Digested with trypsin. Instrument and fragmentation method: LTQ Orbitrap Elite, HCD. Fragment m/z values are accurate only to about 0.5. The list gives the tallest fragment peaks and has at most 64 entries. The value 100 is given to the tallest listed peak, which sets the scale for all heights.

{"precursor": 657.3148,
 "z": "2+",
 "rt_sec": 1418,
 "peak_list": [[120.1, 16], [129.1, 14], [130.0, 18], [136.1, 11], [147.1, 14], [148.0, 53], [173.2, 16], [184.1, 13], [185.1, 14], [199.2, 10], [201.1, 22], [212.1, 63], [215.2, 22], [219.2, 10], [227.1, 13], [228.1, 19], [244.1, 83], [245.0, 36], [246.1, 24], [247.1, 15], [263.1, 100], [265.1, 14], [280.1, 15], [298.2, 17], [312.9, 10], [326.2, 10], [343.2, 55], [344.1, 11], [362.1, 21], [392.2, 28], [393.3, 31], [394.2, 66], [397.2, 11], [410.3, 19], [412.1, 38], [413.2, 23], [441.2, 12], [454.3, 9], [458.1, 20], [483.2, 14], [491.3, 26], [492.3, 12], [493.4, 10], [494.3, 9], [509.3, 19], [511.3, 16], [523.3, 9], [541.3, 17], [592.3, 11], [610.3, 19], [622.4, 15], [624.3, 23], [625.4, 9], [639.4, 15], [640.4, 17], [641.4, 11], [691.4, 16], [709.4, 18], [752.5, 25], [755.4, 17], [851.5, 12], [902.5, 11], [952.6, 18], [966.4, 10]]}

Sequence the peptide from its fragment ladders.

Precursor m/z = 657.3148, charge = 2+, neutral mass = 1312.615 Da.

y series (read from the C-terminus; start 19.018, water plus a proton):
y1 148.0: +129.0 = E
y2 263.1: +115.1 = D
y3 362.1: +99.0 = V
y 902.5: +540.4 = a gap, not read here
Gap between the last y ion and the whole peptide (MH+): 411.1 = a gap, not read here

The b series is read from the N-terminus and starts from a proton (1.007):
b2 201.1: +200.1 = possibly A + E, or C + P, or L/I + S, or T + V
b3 298.2: +97.1 = P
b4 412.1: +113.9 = N
b5 509.3: +97.2 = P
b6 610.3: +101.0 = T
b7 709.4: +99.1 = V
b9 952.6: +243.2 = possibly D + K/Q, or E + N, or G + W, or R + S
From the end of the b ladder to the whole peptide (MH+, less water): 343.0 = a gap, not read here

Reading, N- to C-terminus: [200.1]PNPTV[243.2]VDE (unresolved stretches are given as masses).

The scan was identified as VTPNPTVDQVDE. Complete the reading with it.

200.1 = VT (calculated 200.116)
243.2 = DQ (calculated 243.086)
Total: 1312.615 Da calculated, 1312.615 Da from the precursor.

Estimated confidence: almost certain, 99%
Identified fragments:
| m/z | ion |
|---|---|
| 148.0 | y1 |
| 263.1 | y2 |
| 362.1 | y3 |
| 902.5 | y8 |
| 201.1 | b2 |
| 298.2 | b3 |
| 412.1 | b4 |
| 509.3 | b5 |
| 610.3 | b6 |
| 709.4 | b7 |
| 952.6 | b9 |
| 130.0 | y1-H2O |
| 280.1 | b3-H2O |
| 394.2 | b4-H2O |
| 491.3 | b5-H2O |
| 592.3 | b6-H2O |
| 691.4 | b7-H2O |
| 173.2 | a2 |